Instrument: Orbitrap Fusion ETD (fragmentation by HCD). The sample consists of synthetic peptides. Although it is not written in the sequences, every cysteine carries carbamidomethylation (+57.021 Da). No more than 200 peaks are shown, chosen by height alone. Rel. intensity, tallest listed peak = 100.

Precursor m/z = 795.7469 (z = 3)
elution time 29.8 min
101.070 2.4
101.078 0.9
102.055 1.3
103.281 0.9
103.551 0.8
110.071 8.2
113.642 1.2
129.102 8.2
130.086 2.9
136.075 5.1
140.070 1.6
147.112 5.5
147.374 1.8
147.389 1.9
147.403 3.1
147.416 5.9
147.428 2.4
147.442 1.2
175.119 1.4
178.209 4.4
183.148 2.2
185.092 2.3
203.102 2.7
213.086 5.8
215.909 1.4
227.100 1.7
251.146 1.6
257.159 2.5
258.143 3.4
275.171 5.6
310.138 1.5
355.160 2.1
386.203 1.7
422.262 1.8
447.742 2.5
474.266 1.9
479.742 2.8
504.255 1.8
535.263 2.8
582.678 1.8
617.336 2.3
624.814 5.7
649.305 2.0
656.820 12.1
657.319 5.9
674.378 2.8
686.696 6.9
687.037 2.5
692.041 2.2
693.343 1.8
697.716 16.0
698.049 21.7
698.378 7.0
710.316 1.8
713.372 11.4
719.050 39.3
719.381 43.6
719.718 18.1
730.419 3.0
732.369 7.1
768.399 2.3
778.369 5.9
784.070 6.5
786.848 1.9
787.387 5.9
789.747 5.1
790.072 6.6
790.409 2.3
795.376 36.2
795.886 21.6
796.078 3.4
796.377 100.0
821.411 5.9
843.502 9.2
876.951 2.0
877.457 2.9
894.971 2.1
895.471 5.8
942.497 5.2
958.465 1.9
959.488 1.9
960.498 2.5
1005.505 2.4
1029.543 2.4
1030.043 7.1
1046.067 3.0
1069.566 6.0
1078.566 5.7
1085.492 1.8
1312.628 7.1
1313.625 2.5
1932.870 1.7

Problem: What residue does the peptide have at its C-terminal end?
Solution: Lysine, K.

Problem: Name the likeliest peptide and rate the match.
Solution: ETPPTAHLILPEQHM[Oxidation]SLAQQK
Conf.: 0.99

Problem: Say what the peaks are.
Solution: 719.381: y19^3+ 13C; 719.050: y19^3+; 719.718: y19^3+ 13C2; 656.820: y11^2+; 713.372: y12^2+; 129.102: y1-H2O; 110.071: Imm-H; 1312.628: y11; 686.696: y18^3+; 790.072: precursor-H2O^3+ 13C; 1069.566: y19-NH3^2+; 821.411: y7; 657.319: y11^2+ 13C; 213.086: b2-H2O; 624.814: y11-CH4SO^2+; 275.171: y2; 147.112: y1; 942.497: b9-H2O; 789.747: precursor-H2O^3+; 258.143: y2-NH3; 130.086: y1-NH3; 479.742: y8^2+; 535.263: y9-NH3^2+; 674.378: y6; 203.102: a2; 687.037: y18^3+ 13C; 447.742: y8-CH4SO^2+; 257.159: y2-H2O; 960.498: b9; 1313.625: y11 13C; 101.070: Imm-Q; 1029.543: y18^2+; 617.336: int. PPTAHL; 790.409: precursor-H2O^3+ 13C2; 355.160: int. PEQ; 894.971: y15^2+; 474.266: y4; 958.465: y8; 504.255: int. PPTAH; 386.203: y3-NH3; 310.138: b3-H2O; 102.055: a1